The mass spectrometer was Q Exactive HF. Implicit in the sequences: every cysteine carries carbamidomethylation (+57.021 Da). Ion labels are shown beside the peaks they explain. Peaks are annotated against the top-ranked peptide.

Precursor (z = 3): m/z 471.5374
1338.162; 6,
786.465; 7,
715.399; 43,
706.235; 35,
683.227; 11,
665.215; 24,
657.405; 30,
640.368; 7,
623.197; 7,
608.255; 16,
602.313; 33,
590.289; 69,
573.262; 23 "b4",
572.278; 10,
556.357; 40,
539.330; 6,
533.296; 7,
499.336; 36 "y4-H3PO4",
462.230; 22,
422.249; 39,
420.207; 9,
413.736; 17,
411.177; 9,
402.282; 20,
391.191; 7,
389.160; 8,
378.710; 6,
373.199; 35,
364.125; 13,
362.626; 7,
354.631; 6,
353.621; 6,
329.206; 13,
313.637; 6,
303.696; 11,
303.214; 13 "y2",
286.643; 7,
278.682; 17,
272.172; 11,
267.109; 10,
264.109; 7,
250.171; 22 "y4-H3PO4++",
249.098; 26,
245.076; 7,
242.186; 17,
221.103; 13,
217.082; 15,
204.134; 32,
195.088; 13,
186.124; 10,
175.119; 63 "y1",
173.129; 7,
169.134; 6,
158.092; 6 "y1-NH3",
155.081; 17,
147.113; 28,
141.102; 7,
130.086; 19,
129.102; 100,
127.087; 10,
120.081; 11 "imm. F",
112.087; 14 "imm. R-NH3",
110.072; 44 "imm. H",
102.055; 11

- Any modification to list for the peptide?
  Yes. To be listed: phosphorylation on Y5 and phosphorylation on T7.

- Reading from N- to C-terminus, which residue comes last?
  Residue: arginine (R).

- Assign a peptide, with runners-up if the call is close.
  {"KFCHY[+79.9663]LT[+79.9663]KR": "highly likely, 95%"}
Apparently also in the isolation window: HGS[+79.9663]FNTVQASER (3+, m/z 471.54): 195.088 [b2] | 391.191 [y3] | 462.230 [y4] | 590.289 [y5] | 623.197 [b5]